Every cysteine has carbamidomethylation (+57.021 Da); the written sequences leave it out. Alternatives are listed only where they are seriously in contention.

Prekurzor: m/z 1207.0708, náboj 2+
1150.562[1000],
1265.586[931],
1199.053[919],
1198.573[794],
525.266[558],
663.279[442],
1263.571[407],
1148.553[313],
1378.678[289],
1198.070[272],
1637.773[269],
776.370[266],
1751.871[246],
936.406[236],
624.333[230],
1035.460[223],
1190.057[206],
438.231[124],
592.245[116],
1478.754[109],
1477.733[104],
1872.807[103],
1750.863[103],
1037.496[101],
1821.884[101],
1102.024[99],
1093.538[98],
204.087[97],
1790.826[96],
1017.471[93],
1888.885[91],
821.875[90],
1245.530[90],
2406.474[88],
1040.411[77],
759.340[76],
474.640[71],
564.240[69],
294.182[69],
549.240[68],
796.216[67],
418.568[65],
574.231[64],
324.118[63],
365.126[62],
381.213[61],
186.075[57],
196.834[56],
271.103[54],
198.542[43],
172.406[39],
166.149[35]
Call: NPENHALCVLN[Deamidated]GHNAFVSGSFK 99%
Elemental formula: C105H157N31O33S | Error: -0.4 ppm | Explained intensity: 73% | Bond coverage: 14 of 21 | From protein: General transcription factor 3C polypeptide 3 (GTF3C3, Q9Y5Q9) | Residues: 729-750 | Protein's organism: Homo sapiens | Measured neutral mass: 2412.127 Da | Residues whose order the peaks leave open: N1-H5, H13-A15, F21-K22
Ion assignments: y(2) = 294.182, b(3)-NH3 = 324.118, y(3) = 381.213, y(4) = 438.231, y(5) = 525.266, internal PENHA = 549.240, b(5)-H2O = 574.231, b(5) = 592.245, y(6) = 624.333, b(6) = 663.279, b(7)-NH3 = 759.340, b(7) = 776.370, b(15)(2+) = 821.875, b(8) = 936.406, b(9)-H2O = 1017.471, b(9) = 1035.460, y(10) = 1093.538, b(10) = 1148.553, y(11) = 1150.562, parent-H2O(2+) = 1198.070, parent-NH3(2+) = 1198.573, b(11) = 1263.571, y(12) = 1265.586, y(13) = 1378.678, y(14) = 1477.733, y(15) = 1637.773, y(16) = 1750.863, y(17) = 1821.884, b(17) = 1888.885

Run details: Species: Homo sapiens. Enzymatic digestion was performed using trypsin. The spectra were recorded with HCD fragmentation.